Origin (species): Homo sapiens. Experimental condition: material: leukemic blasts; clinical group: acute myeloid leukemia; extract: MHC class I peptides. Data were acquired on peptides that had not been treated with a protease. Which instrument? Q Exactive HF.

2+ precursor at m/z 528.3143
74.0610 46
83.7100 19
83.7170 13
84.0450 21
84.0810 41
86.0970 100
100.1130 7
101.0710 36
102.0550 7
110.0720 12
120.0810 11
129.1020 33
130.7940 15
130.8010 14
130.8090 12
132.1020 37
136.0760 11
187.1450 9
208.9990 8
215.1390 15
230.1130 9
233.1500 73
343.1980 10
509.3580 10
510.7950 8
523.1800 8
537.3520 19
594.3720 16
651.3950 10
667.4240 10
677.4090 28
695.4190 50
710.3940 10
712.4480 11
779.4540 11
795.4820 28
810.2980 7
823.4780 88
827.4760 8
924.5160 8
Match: LPRAVGTQTL
Probability correct: 99%
Competing matches: none
Modifications: none | Calculated monoisotopic mass: 1054.6135 Da | Bonds covered: 5 of 9 | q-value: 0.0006 | From protein: Sorting nexin-1 (SNX1, Q13596) | Location: 270-279
Peak assignments: 86.0970 [imm. L/I], 823.4780 [b8], 233.1500 [y2], 695.4190 [b7], 74.0610 [imm. T], 132.1020 [y1], 101.0710 [imm. Q], 677.4090 [b7-18], 795.4820 [a8], 84.0450 [imm. Q-17], 537.3520 [b5], 594.3720 [b6], 215.1390 [y2-18], 343.1980 [y3-18], 509.3580 [a5], 667.4240 [a7], 230.1130 [internal TQ], 827.4760 [y8-18]